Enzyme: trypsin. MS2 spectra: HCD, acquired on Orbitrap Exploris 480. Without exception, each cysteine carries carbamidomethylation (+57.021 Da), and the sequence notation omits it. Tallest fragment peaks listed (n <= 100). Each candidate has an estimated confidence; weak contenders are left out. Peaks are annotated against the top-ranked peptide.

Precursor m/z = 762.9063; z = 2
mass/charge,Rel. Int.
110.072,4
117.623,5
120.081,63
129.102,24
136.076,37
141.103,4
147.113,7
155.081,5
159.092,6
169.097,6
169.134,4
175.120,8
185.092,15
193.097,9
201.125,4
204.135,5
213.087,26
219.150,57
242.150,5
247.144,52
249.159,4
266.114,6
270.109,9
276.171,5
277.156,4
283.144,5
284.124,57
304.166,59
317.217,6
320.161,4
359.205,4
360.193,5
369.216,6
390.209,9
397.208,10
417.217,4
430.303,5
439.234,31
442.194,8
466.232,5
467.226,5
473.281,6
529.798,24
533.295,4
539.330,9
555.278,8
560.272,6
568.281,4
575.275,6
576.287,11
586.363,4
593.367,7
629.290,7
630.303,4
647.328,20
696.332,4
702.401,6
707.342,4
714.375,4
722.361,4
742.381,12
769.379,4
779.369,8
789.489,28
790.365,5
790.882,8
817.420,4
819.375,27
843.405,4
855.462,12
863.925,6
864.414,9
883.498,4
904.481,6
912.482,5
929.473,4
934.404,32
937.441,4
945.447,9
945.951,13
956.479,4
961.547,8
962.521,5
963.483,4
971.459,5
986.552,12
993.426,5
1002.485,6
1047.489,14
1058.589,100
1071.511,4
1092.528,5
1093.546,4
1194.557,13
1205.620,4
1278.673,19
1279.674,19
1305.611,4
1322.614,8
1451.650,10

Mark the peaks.
y1+ at 147.11, y2+ at 204.14, y3+ at 317.22, y4+ at 430.30, y5+ at 593.37, y7+ at 789.49, y10+ at 1058.59, y10++ at 529.80, y12+ at 1278.67, b2+ at 247.14, b3+ at 304.17, b4+ at 467.23, y1-H2O+ at 129.10, a2+ at 219.15, a3+ at 276.17, a4+ at 439.23, internal PG at 155.08, internal DP-CO at 185.09, internal DP at 213.09, internal YL-CO at 249.16, internal PGD at 270.11, internal YL at 277.16, internal VGY at 320.16, internal PVY at 360.19, internal PGDPV at 466.23, internal PVYLL at 586.36, internal PGDPVY at 629.29, immonium F at 120.08, immonium Y at 136.08, y12+ M+1 at 1279.67

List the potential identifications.
FVGYPGDPVYLLGK [0.99]

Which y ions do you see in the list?
y1, y2, y3, y4, y5, y7, y10 and y12.